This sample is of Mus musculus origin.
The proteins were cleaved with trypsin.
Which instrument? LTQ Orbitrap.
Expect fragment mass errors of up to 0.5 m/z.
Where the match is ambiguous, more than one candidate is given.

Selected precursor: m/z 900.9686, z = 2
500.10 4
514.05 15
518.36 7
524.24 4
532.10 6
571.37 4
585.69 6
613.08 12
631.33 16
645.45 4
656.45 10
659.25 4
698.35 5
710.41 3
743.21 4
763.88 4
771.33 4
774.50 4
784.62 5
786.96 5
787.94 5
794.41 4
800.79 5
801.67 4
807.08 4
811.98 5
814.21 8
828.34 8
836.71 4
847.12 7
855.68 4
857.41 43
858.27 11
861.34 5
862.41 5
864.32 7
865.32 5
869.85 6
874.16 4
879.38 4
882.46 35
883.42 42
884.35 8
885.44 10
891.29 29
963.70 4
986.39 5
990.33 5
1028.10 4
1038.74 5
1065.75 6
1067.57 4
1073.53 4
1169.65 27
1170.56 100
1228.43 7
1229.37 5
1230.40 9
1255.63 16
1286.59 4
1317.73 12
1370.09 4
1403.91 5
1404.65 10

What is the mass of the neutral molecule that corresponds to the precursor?
In daltons, 1799.923, from (m/z − 1.00728) × 2.

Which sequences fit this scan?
{"IIAVSFPSTANEENFR(+6.02)": 0.99}

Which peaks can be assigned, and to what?
571.37 is y4 | 631.33 is b6 | 710.41 is b7-H2O | 814.21 is y6 | 885.44 is y7 | 986.39 is y8 | 1170.56 is y10 | 1230.40 is b12 | 1317.73 is y11 | 1404.65 is y12

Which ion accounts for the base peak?
m/z 1170.56 corresponds to y10, i.e. the last 10 residues (PSTANEENFR), charge 1+.

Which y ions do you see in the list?
y4, y6, y7, y8, y10, y11 and y12.

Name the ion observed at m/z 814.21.
m/z 814.21, ion y6, the last 6 residues (NEENFR), charge 1+.